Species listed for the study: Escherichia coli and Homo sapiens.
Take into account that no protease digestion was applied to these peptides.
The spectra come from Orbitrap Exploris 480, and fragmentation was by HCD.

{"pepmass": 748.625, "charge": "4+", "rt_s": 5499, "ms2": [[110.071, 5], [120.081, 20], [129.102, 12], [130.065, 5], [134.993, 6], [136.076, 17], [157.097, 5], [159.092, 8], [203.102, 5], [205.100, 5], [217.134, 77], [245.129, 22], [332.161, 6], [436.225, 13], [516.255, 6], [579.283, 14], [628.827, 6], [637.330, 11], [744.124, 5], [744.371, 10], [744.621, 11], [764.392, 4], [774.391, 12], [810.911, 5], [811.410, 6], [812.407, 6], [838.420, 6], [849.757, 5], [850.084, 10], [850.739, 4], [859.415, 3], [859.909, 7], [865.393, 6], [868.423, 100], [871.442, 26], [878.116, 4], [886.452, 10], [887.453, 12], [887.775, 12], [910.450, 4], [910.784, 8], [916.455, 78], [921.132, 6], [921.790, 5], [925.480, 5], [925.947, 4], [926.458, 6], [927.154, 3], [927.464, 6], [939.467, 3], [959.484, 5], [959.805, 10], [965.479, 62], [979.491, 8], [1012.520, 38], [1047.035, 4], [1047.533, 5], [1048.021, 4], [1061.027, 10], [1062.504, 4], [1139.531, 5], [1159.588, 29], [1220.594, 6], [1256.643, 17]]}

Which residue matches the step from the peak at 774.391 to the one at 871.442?
The separation is 97.051, consistent with proline (P) at residue mass 97.053.

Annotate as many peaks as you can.
110.07 [H immonium], 120.08 [F immonium], 136.08 [Y immonium], 159.09 [W immonium], 217.13 [a2], 245.13 [b2], 332.16 [b3], 436.23 [y7++], 516.26 [int DPFR], 579.28 [y13+++], 628.83 [b11++], 637.33 [y5], 744.12 [parent-H2O++++], 744.37 [parent-NH3++++], 744.62 [parent-NH3++++ 13C], 774.39 [y6], 849.76 [y20+++], 859.42 [y13-H2O++], 859.91 [y13-NH3++], 868.42 [y13++], 871.44 [y7], 886.45 [b15++], 887.45 [y21+++], 916.46 [y22+++], 925.95 [y14++], 965.48 [y23+++], 979.49 [b16++], 1061.03 [b17++], 1062.50 [y16++], 1139.53 [y18++], 1220.59 [y9], 1256.64 [b11]

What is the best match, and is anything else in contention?
PFSLLRGPSWDPFRDWYPHSRLFD - secure

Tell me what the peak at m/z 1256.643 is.
mz=1256.643; ion=b11; description=the first 11 residues (PFSLLRGPSWD), charge 1+

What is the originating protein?
Heat shock protein beta-1 (HSPB1, P04792, Homo sapiens), residues 7 to 30.